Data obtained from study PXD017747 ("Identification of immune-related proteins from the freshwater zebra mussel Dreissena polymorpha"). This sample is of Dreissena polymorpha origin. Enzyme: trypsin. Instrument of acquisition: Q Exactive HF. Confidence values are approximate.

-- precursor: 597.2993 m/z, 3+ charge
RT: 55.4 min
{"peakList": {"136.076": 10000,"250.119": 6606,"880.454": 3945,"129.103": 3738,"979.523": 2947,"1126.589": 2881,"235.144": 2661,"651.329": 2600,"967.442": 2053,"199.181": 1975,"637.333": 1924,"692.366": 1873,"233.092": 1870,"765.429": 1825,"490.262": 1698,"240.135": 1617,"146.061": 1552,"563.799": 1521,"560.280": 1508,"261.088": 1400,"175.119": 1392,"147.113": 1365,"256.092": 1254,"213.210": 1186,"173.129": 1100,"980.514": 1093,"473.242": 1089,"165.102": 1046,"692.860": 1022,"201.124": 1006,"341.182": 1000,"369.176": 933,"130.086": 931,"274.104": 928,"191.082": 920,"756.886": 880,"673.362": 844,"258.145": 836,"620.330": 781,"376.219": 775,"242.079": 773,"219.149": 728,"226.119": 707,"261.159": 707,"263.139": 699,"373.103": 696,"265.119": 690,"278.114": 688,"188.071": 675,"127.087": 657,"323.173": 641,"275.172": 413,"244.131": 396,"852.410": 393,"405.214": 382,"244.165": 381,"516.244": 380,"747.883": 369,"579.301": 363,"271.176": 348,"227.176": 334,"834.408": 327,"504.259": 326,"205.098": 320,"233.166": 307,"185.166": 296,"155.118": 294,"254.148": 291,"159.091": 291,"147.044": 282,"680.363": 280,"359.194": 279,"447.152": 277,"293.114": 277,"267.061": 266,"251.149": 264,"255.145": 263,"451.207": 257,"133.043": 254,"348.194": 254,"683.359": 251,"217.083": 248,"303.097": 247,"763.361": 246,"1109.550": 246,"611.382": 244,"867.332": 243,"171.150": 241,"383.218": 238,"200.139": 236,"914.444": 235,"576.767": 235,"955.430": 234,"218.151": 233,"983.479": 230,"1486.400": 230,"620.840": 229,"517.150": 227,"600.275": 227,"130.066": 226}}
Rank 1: NYEGSIFVDKFNTGAK (99%)
Formula: C81H120N20O26; Calculated mass: 1788.8683 Da; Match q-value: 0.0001; Protein: Vitellinogen open beta-sheet domain-containing protein (DPMN_057004, A0A9D4CVN4); Taxon: Dreissena polymorpha
Ions assigned: 129.103 [y1-H2O], 130.086 [y1-NH3], 136.076 [imm. Y], 147.113 [y1], 200.139 [y2-H2O], 201.124 [y2-NH3], 218.151 [y2], 233.166 [int(IF-CO)], 244.131 [int(DK)], 250.119 [a2], 256.092 [int(EGS-H2O)], 258.145 [y3-NH3], 261.088 [b2-NH3], 261.159 [int(IF)], 265.119 [int(YE-CO)], 274.104 [int(EGS)], 275.172 [y3], 278.114 [b2], 293.114 [int(YE)], 348.194 [int(SIF)], 359.194 [y4-NH3], 376.219 [y4], 383.218 [y7++], 405.214 [int(GSIF)], 447.152 [b4-NH3], 490.262 [y5], 563.799 [y10++], 637.333 [y6], 683.359 [y13-H2O++], 692.366 [y13++], 747.883 [y14-H2O++], 756.886 [y14++], 765.429 [y7], 880.454 [y8], 979.523 [y9], 1126.589 [y10]